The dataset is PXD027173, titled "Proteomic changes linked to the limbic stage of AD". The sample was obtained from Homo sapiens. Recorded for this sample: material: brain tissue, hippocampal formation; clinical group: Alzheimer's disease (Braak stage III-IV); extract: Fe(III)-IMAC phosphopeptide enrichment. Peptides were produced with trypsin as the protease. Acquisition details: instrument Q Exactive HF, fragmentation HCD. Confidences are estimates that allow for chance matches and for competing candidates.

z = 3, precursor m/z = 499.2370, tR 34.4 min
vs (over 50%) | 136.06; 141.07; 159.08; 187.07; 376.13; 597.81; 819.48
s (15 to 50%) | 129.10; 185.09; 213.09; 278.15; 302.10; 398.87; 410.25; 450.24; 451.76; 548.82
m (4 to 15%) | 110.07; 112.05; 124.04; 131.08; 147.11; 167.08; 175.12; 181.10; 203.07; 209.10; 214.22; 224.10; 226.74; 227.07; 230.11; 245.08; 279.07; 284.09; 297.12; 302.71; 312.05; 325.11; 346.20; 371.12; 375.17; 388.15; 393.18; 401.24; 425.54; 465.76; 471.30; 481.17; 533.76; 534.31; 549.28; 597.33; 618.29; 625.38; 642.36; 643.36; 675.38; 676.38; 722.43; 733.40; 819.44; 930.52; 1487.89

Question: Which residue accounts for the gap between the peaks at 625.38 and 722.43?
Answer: With a residue mass of 97.05, proline (P) matches the gap of 97.05.

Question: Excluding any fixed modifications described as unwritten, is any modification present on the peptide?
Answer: Yes, as follows: phosphorylation on T6.

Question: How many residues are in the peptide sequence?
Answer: Its length is 13 residues.

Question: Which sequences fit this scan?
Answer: GEDPPT[Phospho]PPPRPQK
Confidence in the match: confident

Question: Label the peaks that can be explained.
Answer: 147.11 is y1 | 625.38 is y5 | 722.43 is y6 | 819.48 is y7 | 410.25 is y7++ | 549.28 is y9++ | 597.81 is y10++ | 398.87 is y10+++ | 187.07 is b2 | 302.10 is b3 | 129.10 is y1-H2O | 451.76 is y8-H3PO4++ | 548.82 is y10-H3PO4++ | 284.09 is b3-H2O | 159.08 is a2 | 185.09 is int DP-CO | 213.09 is int DP | 227.07 is int ED-H2O | 245.08 is int ED | 279.07 is int PT[Phospho] | 376.13 is int PPT[Phospho]